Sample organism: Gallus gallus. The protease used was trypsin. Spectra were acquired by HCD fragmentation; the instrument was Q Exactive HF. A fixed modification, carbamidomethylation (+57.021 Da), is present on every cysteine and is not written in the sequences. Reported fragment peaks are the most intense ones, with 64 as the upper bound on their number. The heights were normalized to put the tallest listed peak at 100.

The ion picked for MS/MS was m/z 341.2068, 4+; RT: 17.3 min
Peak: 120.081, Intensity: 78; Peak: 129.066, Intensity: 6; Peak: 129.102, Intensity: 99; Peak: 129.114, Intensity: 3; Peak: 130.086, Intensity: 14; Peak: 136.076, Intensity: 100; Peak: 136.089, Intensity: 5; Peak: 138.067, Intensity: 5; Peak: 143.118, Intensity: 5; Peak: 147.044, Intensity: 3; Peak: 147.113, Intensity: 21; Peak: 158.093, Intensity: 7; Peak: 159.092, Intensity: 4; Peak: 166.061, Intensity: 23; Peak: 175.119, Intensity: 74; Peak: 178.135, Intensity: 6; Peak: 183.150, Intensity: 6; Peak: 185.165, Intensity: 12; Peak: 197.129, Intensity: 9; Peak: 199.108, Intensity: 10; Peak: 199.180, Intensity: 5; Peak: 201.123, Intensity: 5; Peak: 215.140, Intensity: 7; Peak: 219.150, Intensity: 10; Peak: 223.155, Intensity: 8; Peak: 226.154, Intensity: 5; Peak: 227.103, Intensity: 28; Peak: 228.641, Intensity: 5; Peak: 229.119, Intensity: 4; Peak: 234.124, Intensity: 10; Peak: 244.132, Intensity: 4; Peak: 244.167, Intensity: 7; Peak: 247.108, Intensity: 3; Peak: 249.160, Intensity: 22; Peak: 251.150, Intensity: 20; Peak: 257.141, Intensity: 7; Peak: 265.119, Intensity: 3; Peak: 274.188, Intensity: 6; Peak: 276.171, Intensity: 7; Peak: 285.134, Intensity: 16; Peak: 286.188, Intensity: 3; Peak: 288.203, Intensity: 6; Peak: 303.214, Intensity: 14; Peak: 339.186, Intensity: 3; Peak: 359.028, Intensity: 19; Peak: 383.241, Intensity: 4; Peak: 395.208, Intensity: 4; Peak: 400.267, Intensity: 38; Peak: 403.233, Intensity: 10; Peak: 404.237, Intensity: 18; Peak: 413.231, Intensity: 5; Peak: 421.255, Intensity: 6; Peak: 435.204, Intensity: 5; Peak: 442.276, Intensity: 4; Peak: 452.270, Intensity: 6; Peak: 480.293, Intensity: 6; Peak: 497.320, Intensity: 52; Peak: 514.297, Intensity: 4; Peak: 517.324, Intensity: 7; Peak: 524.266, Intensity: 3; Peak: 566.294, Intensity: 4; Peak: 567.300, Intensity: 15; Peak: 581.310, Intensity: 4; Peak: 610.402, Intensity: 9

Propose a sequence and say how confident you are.
IHFKPELPPKR, probability 99%

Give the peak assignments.
immonium F = 120.081; immonium R = 129.114; y1-NH3+ = 158.093; y1+ = 175.119; a2+ = 223.155; b2+ = 251.150; y2-NH3+ = 286.188; y2+ = 303.214; y3-NH3+ = 383.241; y3+ = 400.267; internal-HFK = 413.231; y4-NH3+ = 480.293; y4+ = 497.320; y5+ = 610.402

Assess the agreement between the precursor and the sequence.
Expected m/z 341.2068; deviation +0.1 ppm.

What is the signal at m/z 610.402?
The ion observed at m/z 610.402 is y5+. It represents the last 5 residues (LPPKR), charge 1+.

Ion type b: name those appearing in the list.
b2.

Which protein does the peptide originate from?
Amine oxidase (MAOA, A0A8V0YBI7), residues 283 to 293 (not unique: other genes encoding it, 1).